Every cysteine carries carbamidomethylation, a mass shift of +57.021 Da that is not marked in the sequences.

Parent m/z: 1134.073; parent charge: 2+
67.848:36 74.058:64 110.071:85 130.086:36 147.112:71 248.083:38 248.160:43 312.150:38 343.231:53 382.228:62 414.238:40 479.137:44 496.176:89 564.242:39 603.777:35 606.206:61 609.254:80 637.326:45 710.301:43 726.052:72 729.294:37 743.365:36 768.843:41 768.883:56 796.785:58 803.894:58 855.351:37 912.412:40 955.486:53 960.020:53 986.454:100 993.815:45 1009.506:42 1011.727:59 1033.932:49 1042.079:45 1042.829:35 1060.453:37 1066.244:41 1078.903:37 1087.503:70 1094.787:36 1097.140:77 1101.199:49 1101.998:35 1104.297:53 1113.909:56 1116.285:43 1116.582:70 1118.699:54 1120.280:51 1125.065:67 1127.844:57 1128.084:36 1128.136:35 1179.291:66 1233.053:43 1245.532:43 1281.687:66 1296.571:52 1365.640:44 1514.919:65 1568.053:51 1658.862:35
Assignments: y1 +K at 147.112, y2 +T at 248.160, y11 at 1281.687, y14 +TYI at 1658.862, b4 at 496.176, b5 +I at 609.254, b6 +T at 710.301, b8 +YI at 986.454, y1-NH3 at 130.086, y3-H2O at 343.231, b7-H2O at 855.351, p-H2O(2+) at 1125.065, Imm-H at 110.071
Call: ENHDITYIVFNNEIFGLTK
ID confidence: highly likely
Theoretical neutral mass: 2266.1270 Da
Backbone bonds with an ion: 6 of 18
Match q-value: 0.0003
Source protein: 2-ketoglutarate ferredoxin oxidoreductase subunit beta (porB, I3R4C0)
Protein positions: 122-140
Organism: Haloferax mediterranei
Stretches of unproven order: E1-D4, Y7-I8, V9-L17

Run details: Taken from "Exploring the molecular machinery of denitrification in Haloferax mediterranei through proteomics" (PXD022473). Sample organism: Haloferax mediterranei ATCC 33500. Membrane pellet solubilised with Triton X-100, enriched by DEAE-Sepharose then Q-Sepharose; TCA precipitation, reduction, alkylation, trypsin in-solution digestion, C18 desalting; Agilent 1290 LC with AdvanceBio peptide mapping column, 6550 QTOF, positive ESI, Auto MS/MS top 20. Conditions of this sample: strain: R-4 (ATCC 33500); material: membrane fraction (detergent micelles); genotype: wild type; treatment: anaerobic with 50 mM nitrate (denitrifying); time: 6 days anaerobic incubation; medium: 20% salt water with 0.5% yeast extract; extract: Triton X-100 solubilised membrane proteins; method: reversed-phase peptide LC, positive ESI QTOF, Auto MS/MS. Proteins were subjected to digestion with trypsin. The experiment used CID for fragmentation.